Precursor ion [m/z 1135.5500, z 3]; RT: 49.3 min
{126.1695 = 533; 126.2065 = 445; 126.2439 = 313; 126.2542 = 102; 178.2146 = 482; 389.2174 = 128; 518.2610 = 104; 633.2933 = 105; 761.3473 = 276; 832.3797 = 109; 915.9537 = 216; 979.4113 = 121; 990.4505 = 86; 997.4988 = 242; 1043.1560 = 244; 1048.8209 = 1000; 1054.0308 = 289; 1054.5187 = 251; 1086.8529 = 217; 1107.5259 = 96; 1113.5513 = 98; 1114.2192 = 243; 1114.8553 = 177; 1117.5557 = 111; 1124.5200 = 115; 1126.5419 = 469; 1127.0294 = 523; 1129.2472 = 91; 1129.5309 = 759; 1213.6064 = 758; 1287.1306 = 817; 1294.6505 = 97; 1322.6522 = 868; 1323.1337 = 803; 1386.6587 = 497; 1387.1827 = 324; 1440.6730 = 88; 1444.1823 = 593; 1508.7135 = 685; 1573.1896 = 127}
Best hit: FLQEDQAM(+15.99)GVYLYGELMVSEDARQQQLAR
Posterior probability: 0.90
PTMs: oxidation on M8 | Precursor mass error: +3.1 ppm | Matched intensity: 75% | Bond coverage: 10 of 28 | Neutral mass: 3403.628 Da
Matched peaks: 389.2174 is b3; 518.2610 is b4; 633.2933 is b5; 761.3473 is b6; 832.3797 is b7; 915.9537 is y16 2+; 979.4113 is b8; 997.4988 is y17 2+; 1048.8209 is y27 3+; 1054.0308 is y18 2+; 1054.5187 is y18 2+ isotope; 1114.2192 is p-CH4SO 3+; 1126.5419 is y19-H2O 2+; 1127.0294 is y19-NH3 2+; 1129.5309 is p-H2O 3+; 1213.6064 is y21 2+; 1287.1306 is y22 2+; 1322.6522 is y23 2+; 1323.1337 is y23 2+ isotope; 1386.6587 is y24 2+; 1387.1827 is y24 2+ isotope; 1444.1823 is y25 2+; 1508.7135 is y26 2+

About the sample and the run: Recorded for this sample: run type: standard; material: synthetic tryptic peptide pool. The instrument was Orbitrap Fusion ETD, and the fragmentation method was HCD. Material: synthetic peptides.